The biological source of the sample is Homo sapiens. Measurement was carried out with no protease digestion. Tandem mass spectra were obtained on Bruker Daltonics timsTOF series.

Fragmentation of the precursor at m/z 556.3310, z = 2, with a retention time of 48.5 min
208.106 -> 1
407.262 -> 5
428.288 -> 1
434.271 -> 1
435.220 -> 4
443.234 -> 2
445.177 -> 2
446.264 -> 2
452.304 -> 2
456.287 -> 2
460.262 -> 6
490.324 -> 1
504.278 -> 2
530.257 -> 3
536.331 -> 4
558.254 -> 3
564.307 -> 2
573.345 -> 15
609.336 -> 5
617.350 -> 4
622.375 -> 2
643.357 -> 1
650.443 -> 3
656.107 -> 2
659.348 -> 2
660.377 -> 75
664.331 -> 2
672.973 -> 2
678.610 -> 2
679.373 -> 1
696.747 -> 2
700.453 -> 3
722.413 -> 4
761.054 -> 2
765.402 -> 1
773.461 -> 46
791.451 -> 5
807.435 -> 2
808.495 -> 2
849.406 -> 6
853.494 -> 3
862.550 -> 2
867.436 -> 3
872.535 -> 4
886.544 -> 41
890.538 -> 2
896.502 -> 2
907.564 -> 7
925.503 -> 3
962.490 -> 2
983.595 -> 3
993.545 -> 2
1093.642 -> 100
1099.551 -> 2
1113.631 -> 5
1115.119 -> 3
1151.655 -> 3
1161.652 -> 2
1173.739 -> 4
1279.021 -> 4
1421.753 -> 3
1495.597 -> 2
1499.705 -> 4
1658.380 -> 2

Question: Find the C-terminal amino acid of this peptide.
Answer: Residue: tryptophan (W).

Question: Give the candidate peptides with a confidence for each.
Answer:
  QPIISIRVW (almost certain, 99%)

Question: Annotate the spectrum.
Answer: 208.106 (b2-H2O), 434.271 (b4-H2O), 443.234 (y3-NH3), 456.287 (internal SIRV), 460.262 (y3), 573.345 (y4), 643.357 (y5-NH3), 660.377 (y5), 773.461 (y6), 808.495 (b7), 886.544 (y7), 890.538 (b8-NH3), 907.564 (b8), 983.595 (y8)

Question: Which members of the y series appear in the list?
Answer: y3, y4, y5, y6, y7 and y8.